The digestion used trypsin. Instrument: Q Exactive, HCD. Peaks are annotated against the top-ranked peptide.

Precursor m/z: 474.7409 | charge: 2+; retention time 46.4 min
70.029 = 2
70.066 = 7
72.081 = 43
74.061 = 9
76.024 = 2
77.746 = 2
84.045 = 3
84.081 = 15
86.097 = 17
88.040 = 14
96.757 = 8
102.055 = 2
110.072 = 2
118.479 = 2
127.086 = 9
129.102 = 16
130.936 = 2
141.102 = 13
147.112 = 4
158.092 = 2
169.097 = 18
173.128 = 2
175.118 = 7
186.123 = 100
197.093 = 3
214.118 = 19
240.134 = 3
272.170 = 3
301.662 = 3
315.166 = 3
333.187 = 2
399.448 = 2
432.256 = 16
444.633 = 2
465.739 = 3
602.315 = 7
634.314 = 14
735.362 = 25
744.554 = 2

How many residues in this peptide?
Residue count: 9.

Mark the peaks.
175.118: y1 +R; 333.187: y3 +AS; 432.256: y4 +V; 634.314: y6 +SD; 735.362: y7 +T; 214.118: b2 +NV; 315.166: b3 +T; 158.092: y1-NH3; 197.093: b2-NH3; 186.123: a2; 465.739: precursor-H2O(2+); 72.081: imm(V); 74.061: imm(T); 88.040: imm(D)

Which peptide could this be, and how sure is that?
NVTSDVASR, 99%

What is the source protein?
BSD domain-containing protein (TRIADDRAFT_56522, B3RYD7, Trichoplax adhaerens), residues 79 to 87.

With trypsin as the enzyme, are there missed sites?
None present.

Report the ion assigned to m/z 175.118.
Peak m/z 175.118 -> y1: the last residue (R), charge 1+.